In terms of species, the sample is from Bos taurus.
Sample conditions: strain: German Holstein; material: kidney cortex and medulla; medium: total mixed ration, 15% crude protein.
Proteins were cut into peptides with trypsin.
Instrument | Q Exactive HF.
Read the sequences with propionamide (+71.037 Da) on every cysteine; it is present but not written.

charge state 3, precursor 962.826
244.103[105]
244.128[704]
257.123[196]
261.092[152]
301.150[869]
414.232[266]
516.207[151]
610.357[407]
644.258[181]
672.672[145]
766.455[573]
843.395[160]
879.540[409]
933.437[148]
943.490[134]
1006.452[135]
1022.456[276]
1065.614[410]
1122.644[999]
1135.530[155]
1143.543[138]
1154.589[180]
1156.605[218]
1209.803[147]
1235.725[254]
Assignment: EEFQQFAAALQAGMEIGWLRPVIGPQ
Est. probability: 90%
Alternative assignments: nothing close
Elemental formula: C132H200N34O37S; Calculated mass: 2885.4534 Da; Matched intensity: 78%; Bond coverage: 11 of 25; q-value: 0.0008; Protein match: Zeta-crystallin (CRYZ, O97764); Position in protein: 277-302; Organism: Bos taurus; Termini: one end was not made by the enzyme; Order not shown by the fragments: E1-A9, Q11-E15, P21-V22, P25-Q26
Peak identities:
* 244.128 = y_2+
* 257.123 = internal QQ
* 261.092 = internal ME
* 301.150 = y_3+
* 414.232 = y_4+
* 516.207 = b_4-H2O+
* 610.357 = y_6+
* 766.455 = y_7+
* 879.540 = y_8+
* 1022.456 = b_9+
* 1065.614 = y_9+
* 1122.644 = y_10+
* 1135.530 = b_10+
* 1235.725 = y_11+